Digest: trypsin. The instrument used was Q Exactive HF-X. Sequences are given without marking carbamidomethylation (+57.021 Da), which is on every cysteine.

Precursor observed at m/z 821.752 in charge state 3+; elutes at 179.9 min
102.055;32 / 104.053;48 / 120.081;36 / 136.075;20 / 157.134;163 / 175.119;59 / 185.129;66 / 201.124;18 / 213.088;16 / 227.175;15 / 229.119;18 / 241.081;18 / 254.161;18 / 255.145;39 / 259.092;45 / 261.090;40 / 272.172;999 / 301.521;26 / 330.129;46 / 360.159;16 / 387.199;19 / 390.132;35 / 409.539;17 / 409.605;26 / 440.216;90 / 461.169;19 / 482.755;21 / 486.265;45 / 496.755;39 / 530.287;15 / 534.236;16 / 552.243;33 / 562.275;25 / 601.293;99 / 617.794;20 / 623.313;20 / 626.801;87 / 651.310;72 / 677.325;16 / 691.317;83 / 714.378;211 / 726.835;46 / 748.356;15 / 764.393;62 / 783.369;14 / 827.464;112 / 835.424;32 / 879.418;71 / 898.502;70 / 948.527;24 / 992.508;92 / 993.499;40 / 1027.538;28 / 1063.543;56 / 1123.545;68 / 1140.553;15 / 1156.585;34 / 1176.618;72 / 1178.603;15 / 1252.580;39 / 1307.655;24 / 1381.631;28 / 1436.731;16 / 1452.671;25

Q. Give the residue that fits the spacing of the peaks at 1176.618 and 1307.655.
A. A residue mass of 131.040, that of methionine (M), matches the observed gap of 131.037.

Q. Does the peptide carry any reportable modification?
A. No, none.

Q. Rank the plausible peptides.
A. AIPDTTHVIDLMEEAIIDVDPR
How sure: secure

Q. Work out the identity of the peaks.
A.
175.119 y1
272.172 y2
387.199 y3
486.265 y4
601.293 y5
714.378 y6
827.464 y7
898.502 y8
1027.538 y9
1156.585 y10
185.129 b2
835.424 b8
948.527 b9
1063.543 b10
1176.618 b11
1307.655 b12
1436.731 b13
783.369 b14++
254.161 y2-H2O
255.145 y2-NH3
157.134 a2
201.124 internal-ID-CO
213.088 internal-PD
227.175 internal-II
229.119 internal-ID
241.081 internal-EE-H2O
259.092 internal-EE
261.090 internal-ME
330.129 internal-EEA
360.159 internal-DLM
390.132 internal-MEE
461.169 internal-MEEA
552.243 internal-PDTTH
651.310 internal-PDTTHV
102.055 Imm-E
104.053 Imm-M

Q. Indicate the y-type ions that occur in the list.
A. y1, y2, y3, y4, y5, y6, y7, y8, y9 and y10.

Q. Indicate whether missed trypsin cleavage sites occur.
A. No.